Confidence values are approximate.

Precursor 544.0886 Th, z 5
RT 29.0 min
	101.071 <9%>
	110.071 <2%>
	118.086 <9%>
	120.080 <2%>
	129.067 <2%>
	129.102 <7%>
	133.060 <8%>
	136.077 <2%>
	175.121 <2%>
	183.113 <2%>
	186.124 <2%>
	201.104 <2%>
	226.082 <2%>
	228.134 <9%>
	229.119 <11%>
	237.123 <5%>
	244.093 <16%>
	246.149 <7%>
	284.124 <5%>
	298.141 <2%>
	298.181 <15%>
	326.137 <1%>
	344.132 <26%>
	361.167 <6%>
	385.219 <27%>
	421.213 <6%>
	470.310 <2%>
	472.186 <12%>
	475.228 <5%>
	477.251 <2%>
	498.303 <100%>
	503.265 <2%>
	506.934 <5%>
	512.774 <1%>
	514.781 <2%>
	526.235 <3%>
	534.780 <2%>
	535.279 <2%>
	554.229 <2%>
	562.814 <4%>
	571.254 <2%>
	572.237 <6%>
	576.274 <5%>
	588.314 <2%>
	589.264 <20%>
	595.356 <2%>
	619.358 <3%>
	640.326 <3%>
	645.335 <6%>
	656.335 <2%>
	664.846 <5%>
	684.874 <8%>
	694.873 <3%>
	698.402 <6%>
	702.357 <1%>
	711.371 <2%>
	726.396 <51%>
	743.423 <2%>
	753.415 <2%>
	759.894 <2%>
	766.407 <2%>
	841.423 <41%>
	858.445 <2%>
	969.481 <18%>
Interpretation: GKEVLMRVDFNVPLKDGEITNDAR
Estimated confidence: 0.90
Other contenders: none found
Mods: none; Elemental formula: C117H194N34O38S; Calculated mass: 2715.4014 Da; Error: +1.9 ppm; Bonds covered: 8 of 23; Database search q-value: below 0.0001; From protein: Phosphoglycerate kinase (pgk, B2UKW8); Position in protein: 13-36; Organism: Akkermansia muciniphila; Stretches of unproven order: G1-K2, E3-D9, P13-I19, N21-A23
Labelled peaks: 175.121 = y_1, 475.228 = y_4, 576.274 = y_5, 664.846 = y_12(2+), 186.124 = b_2, 514.781 = b_9(2+), 588.314 = b_10(2+), 645.335 = b_11(2+), 694.873 = b_12(2+), 656.335 = y_12-NH3(2+), 298.141 = b_3-NH3, 120.080 = imm F

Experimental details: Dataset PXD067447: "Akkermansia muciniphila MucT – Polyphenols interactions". Sample organism: Akkermansia muciniphila ATCC BAA-835. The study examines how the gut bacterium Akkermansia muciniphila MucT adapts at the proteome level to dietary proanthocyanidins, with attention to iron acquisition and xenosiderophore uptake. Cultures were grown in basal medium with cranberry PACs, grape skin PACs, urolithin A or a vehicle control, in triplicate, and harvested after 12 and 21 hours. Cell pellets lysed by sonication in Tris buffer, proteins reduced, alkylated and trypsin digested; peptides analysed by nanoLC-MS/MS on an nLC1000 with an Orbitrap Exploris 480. Recorded for this sample: strain: MucT (ATCC BAA-835); material: cells; medium: basal medium; treatment: vehicle control; time: 21 h. Enzyme used for proteolysis: trypsin. The instrument in this experiment was Orbitrap Exploris 480; ions were fragmented by HCD.